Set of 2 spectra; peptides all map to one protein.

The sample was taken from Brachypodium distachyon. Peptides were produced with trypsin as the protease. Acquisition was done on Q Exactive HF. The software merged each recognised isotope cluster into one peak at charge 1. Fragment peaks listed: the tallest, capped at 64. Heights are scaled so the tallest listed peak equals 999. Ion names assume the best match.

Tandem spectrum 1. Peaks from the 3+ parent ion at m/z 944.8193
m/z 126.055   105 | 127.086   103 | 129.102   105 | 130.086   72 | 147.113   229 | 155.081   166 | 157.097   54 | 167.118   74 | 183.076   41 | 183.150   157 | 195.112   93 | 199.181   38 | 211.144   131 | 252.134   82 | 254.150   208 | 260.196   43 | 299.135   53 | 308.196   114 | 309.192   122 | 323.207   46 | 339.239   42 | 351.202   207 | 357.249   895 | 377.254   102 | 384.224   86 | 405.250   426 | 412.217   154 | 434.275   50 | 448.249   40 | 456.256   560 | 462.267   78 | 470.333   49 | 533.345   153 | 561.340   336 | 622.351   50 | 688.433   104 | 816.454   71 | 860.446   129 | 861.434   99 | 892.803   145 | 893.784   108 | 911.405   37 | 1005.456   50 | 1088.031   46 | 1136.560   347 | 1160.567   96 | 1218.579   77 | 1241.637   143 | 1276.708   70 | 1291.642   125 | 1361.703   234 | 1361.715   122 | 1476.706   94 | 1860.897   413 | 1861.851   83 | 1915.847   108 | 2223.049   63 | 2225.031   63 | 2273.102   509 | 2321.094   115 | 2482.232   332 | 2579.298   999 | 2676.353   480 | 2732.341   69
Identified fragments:
- 147.113: y1
- 260.196: y2
- 357.249: y3
- 470.333: y4
- 688.433: y6
- 1361.703: y12
- 1860.897: y17
- 1088.031: y21^2
- 1136.560: y22^2
- 2482.232: y24
- 2579.298: y25
- 2676.353: y26
- 157.097: b2
- 254.150: b3
- 351.202: b4
- 561.340: b6
- 130.086: y1-NH3
- 339.239: y3-H2O
- 129.102: a2
- 323.207: a4
- 533.345: a6
- 127.086: internal-GP-CO
- 155.081: internal-GP
- 167.118: internal-PP-CO
- 183.150: internal-PL-CO
- 195.112: internal-PP
- 211.144: internal-PL
- 252.134: internal-GPP
- 299.135: internal-PSGG
- 308.196: internal-PPL
- 405.250: internal-PPPL
- 412.217: internal-PSGGL
Call: VGPPPLPSGGLPGTEN[+0.9840]SDEARDFALPLK, 95%

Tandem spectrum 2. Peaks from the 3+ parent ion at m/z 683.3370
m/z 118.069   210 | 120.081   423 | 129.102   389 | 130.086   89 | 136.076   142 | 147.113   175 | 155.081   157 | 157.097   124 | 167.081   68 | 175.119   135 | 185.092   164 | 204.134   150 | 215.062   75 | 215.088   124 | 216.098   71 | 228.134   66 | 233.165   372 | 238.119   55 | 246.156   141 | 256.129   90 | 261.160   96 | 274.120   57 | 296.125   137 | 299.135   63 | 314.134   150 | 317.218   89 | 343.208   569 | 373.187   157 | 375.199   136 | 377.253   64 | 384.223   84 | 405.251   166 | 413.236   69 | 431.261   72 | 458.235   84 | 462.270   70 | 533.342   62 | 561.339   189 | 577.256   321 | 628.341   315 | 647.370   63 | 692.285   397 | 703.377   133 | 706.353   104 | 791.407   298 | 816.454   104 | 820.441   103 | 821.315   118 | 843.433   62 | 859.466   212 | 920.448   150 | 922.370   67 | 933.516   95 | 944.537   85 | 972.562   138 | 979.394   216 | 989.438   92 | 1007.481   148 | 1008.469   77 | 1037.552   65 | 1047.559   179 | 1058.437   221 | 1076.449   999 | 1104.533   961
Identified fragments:
- 175.119: y1
- 246.156: y2
- 375.199: y3
- 577.256: y5
- 692.285: y6
- 922.370: y8
- 979.394: y9
- 1076.449: y10
- 157.097: b2
- 561.339: b6
- 859.466: b10
- 1058.437: y10-H2O
- 129.102: a2
- 533.342: a6
- 228.134: internal-GGL
- 238.119: internal-PGT-H2O
- 256.129: internal-PGT
- 299.135: internal-PSGG
- 405.251: internal-PPPL
Call: VGPPPLPSGGLPGTEN[+0.9840]SDEAR, 99%

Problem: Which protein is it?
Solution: Uncharacterized protein (BRADI_1g25430v3, A0A2K2DL14).

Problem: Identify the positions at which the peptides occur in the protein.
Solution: VGPPPLPSGGLPGTENSDEAR (128-148), VGPPPLPSGGLPGTENSDEARDFALPLK (128-155).

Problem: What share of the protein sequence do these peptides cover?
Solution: The peptides include 28 of the 280 residues of the protein (10%).